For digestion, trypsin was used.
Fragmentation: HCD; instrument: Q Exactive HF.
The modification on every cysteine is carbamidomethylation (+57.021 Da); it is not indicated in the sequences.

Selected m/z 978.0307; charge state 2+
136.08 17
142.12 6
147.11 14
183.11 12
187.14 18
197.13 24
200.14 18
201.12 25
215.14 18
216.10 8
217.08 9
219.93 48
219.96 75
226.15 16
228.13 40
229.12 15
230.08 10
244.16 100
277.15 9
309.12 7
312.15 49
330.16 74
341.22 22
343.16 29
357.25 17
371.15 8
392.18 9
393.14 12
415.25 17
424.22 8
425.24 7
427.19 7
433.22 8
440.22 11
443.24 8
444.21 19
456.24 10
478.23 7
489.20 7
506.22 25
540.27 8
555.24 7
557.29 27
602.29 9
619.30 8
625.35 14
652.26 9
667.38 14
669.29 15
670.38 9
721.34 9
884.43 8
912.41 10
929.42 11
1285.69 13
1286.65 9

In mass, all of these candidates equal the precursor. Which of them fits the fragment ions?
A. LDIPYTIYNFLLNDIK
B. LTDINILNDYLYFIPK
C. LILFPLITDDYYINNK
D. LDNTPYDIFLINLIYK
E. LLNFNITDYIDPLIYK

Chosen: B (LTDINILNDYLYFIPK).

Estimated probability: 99%
Explained peaks: 147.11 -> y1, 244.16 -> y2, 357.25 -> y3, 667.38 -> y5, 1285.69 -> y10, 215.14 -> b2, 330.16 -> b3, 443.24 -> b4, 557.29 -> b5, 670.38 -> b6, 226.15 -> y2-H2O, 197.13 -> b2-H2O, 312.15 -> b3-H2O, 425.24 -> b4-H2O, 540.27 -> b5-NH3, 187.14 -> a2, 415.25 -> a4, 200.14 -> IN-CO internal, 201.12 -> DI-CO internal, 217.08 -> TD internal, 228.13 -> IN internal, 229.12 -> DI internal, 230.08 -> ND internal, 277.15 -> YL internal, 341.22 -> INI internal, 343.16 -> DIN internal, 392.18 -> DYL internal, 393.14 -> NDY internal, 424.22 -> LYF internal, 440.22 -> YLY internal, 444.21 -> TDIN internal, 456.24 -> DINI internal, 506.22 -> LNDY internal, 136.08 -> imm Y